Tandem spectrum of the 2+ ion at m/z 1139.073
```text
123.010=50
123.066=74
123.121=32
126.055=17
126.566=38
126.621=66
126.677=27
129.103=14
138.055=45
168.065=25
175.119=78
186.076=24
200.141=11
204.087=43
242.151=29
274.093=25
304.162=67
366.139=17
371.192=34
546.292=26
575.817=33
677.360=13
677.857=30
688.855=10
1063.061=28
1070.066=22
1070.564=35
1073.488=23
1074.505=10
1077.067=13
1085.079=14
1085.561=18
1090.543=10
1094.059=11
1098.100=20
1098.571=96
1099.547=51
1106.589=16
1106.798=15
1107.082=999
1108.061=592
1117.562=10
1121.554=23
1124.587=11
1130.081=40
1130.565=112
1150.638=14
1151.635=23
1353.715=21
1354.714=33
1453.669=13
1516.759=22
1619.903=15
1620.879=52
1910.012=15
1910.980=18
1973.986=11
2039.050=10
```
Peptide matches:
1) AKTQINSQLRPM[+15.9949]MSELEER, 0.35
2) AKTQINSQLRPMM[+15.9949]SELEER, 0.25
The fragments leave the site open.
Neutral mass: 2276.131 Da
Peak assignments (top candidate):
175.119: y1
200.141: b2
304.162: y2
546.292: y4
1107.082: p-64^2
1130.081: p-18^2
1130.565: p-17^2
1973.986: b17

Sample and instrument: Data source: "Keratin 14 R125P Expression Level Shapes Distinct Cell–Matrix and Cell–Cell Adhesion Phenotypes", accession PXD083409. The sample was obtained from Homo sapiens. Recorded for this sample: material: integrin adhesion complexes from keratinocytes; time: 72 h culture; extract: DTBP-crosslinked integrin adhesion complex isolation, in-gel trypsin digestion. Proteolysis was carried out with trypsin. Instrument used: Q Exactive HF.